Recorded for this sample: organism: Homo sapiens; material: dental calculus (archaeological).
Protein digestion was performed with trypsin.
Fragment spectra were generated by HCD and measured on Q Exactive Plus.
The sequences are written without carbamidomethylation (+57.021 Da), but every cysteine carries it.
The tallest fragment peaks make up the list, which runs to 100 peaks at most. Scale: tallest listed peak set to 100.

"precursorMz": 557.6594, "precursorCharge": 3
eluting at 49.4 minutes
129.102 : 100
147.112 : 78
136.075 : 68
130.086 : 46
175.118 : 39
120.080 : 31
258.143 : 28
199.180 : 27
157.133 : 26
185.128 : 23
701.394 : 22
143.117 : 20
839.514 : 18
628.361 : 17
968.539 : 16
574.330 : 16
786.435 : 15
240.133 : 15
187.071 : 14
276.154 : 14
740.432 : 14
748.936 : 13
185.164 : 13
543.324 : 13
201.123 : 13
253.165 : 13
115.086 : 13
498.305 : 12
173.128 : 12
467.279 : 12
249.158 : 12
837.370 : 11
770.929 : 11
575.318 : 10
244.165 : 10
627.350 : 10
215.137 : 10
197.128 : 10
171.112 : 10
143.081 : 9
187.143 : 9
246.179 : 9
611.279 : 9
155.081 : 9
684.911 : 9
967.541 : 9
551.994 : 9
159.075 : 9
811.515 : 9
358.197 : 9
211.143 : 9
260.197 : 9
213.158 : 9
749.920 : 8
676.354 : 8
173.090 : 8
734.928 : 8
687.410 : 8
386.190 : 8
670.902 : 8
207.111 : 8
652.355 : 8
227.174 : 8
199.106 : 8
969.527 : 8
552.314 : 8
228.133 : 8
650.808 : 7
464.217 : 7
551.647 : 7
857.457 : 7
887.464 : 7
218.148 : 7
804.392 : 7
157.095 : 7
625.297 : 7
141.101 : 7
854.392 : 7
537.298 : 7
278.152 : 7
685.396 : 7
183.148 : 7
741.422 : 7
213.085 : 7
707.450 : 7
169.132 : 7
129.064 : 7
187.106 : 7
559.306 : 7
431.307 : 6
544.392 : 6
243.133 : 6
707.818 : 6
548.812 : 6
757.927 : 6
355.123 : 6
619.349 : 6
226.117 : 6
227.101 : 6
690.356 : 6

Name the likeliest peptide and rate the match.
- LRVQ[+0.9840]TRTQIASLQR (confidence 85%)
- LRVQTRTQ[+0.9840]IASLQR (confidence 10%)
The site of the modification is ambiguous.

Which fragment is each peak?
175.118 -> y1 | 253.165 -> b2-NH3 | 498.305 -> b4 | 551.647 -> precursor-H2O+++ | 551.994 -> precursor-NH3+++ | 574.330 -> y5 | 619.349 -> b11-H2O++ | 628.361 -> b11++ | 684.911 -> b12++ | 687.410 -> y6 | 701.394 -> y12++ | 740.432 -> b13-NH3++ | 748.936 -> b13++ | 770.929 -> y13-NH3++ | 967.541 -> b8-NH3

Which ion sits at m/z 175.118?
That peak, m/z 175.118, is y1: the last residue (R), charge 1+.

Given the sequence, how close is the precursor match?
From the calculated m/z, 557.6602, an error of -1.4 ppm follows.